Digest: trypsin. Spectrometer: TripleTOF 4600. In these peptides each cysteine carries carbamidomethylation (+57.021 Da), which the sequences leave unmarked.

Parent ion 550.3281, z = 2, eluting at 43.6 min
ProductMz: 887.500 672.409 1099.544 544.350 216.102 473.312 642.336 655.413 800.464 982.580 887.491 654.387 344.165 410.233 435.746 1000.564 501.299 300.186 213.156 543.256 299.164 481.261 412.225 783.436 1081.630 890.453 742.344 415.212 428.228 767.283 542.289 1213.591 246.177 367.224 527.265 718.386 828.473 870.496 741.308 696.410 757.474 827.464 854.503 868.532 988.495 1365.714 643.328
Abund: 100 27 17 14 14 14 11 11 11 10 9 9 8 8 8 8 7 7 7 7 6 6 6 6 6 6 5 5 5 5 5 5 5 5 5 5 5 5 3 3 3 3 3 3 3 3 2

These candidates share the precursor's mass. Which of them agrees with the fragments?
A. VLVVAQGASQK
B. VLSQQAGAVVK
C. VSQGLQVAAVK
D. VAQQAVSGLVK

VLSQQAGAVVK (B).

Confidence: 99%
Explained peaks:
b2: 213.156
y2: 246.177
b3: 300.186
b4-H2O: 410.233
y9-NH3²⁺: 435.746
y5: 473.312
y6: 544.350
y7: 672.409
y8-NH3: 783.436
y8: 800.464
y9: 887.491
y10-H2O: 982.580
y10: 1000.564